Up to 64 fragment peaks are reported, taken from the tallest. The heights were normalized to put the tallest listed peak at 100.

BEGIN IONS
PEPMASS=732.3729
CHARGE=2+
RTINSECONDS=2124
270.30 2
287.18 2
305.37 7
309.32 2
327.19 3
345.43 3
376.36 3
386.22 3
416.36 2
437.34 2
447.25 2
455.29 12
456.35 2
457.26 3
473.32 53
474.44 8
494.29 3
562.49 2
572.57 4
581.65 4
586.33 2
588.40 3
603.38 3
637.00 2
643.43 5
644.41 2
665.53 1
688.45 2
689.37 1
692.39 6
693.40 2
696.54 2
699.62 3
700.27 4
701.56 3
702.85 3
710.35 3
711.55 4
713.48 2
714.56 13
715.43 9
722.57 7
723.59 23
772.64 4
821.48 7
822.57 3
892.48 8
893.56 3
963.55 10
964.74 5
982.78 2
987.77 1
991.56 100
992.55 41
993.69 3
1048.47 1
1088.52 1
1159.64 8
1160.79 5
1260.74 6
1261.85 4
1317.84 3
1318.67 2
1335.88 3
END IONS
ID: MQRFEEAVPATGK [very high]
Elemental formula: C63H102N18O20S
Calculated monoisotopic mass: 1462.7238 Da
Intensity explained: 74%
Cleavages seen: 9 of 12
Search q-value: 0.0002
Measured neutral mass: 1462.731 Da
Peak assignments:
305.37	y3
376.36	y4
416.36	b3
455.29	y5-H2O
473.32	y5
474.44	y5 iso1
572.57	y6
643.43	y7
644.41	y7 iso1
692.39	b5
693.40	b5 iso1
723.59	parent-H2O++
772.64	y8
821.48	b6
822.57	b6 iso1
892.48	b7
893.56	b7 iso1
963.55	a8
991.56	b8
992.55	b8 iso1
1159.64	b10
1160.79	b10 iso1
1260.74	b11
1261.85	b11 iso1
1317.84	b12
1318.67	b12 iso1

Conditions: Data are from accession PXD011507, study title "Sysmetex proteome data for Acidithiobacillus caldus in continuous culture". This sample is of Acidithiobacillus caldus origin. Recorded for this sample: strain: DSM 8584; genome: GCF_000175575.2; setting: axenic continuous culture, 38 °C; medium: Mackintosh basal salt medium with 5 mM potassium tetrathionate, pH 2.0. Proteolytic enzyme: trypsin. Mass spectrometer LTQ Orbitrap Elite, fragmentation CID. Fragment tolerance: 0.5 m/z.